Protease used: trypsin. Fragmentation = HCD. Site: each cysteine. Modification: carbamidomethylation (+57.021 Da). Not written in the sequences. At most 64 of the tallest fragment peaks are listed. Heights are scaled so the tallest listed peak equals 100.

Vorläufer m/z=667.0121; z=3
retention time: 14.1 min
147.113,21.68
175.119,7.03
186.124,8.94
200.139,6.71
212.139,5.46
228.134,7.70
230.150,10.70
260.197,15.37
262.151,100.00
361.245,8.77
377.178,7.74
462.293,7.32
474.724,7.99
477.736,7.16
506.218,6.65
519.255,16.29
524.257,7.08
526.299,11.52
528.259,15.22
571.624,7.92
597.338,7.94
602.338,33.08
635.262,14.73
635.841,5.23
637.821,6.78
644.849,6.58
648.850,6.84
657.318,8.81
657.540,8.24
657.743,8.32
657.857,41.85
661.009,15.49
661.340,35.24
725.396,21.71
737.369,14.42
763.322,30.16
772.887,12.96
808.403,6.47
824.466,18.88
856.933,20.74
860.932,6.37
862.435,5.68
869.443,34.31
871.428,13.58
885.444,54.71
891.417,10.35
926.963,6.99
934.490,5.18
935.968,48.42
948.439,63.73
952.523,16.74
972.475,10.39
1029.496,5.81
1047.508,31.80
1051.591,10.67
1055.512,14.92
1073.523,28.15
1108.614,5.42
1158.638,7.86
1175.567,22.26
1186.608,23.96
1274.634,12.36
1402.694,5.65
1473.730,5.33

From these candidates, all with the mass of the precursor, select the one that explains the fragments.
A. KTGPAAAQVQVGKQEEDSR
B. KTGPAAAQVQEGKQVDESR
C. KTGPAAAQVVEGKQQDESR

Candidate A: KTGPAAAQVQVGKQEEDSR. b and y ions matched to peaks: 32 for A, 24 for B and 21 for C.

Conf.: near certain, 99%
Peak assignments:
175.119,y1+ +R
262.151,y2+ +S
377.178,y3+ +D
506.218,y4+ +E
635.262,y5+ +E
763.322,y6+ +Q
891.417,y7+ +K
948.439,y8+ +G
474.724,y8++
1047.508,y9+ +V
524.257,y9++
1175.567,y10+ +Q
1274.634,y11+ +V
637.821,y11++
1402.694,y12+ +Q
1473.730,y13+ +A
737.369,y13++
772.887,y14++ +A
808.403,y15++ +A
856.933,y16++ +P
571.624,y16+++
885.444,y17++ +G
935.968,y18++ +T
230.150,b2+ +KT
228.134,b5++ +GPA
526.299,b6+ +A
597.338,b7+ +A
725.396,b8+ +Q
824.466,b9+ +V
952.523,b10+ +Q
1051.591,b11+ +V
1108.614,b12+ +G
869.443,b17++
1029.496,y9-H2O+
926.963,y18-H2O++
212.139,b2-H2O+
860.932,b17-NH3++
661.009,parent-H2O+++
661.340,parent-NH3+++
186.124,int GK